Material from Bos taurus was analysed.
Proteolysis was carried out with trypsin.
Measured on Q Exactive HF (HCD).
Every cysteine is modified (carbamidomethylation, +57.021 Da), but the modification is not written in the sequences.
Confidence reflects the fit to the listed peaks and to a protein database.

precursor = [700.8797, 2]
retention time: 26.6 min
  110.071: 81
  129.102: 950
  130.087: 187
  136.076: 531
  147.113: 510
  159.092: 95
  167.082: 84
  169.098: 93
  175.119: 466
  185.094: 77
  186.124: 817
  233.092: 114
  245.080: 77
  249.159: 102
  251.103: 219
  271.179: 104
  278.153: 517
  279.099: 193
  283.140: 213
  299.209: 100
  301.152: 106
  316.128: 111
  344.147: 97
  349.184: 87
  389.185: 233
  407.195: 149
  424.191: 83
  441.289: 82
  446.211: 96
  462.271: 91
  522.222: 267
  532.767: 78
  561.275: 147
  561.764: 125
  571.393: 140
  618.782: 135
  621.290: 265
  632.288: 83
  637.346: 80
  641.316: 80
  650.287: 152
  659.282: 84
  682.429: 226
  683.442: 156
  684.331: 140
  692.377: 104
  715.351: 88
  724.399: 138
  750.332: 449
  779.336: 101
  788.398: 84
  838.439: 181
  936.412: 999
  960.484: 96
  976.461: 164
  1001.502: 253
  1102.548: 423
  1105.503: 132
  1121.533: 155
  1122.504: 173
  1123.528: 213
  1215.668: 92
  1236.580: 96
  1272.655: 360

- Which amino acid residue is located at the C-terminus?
  R, that is, arginine.

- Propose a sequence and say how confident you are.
  KGITYNYVISSR [99%]

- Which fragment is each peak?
  - y1, 175.119
- y3, 349.184
- y4, 462.271
- y6, 724.399
- y7, 838.439
- y8, 1001.502
- y9, 1102.548
- y11, 1272.655
- b2, 186.124
- b3, 299.209
- b2-17, 169.098
- imm. Y, 136.076

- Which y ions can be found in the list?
  y1, y3, y4, y6, y7, y8, y9 and y11.

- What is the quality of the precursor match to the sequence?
  Theoretical m/z 700.8803; mass error -0.8 ppm.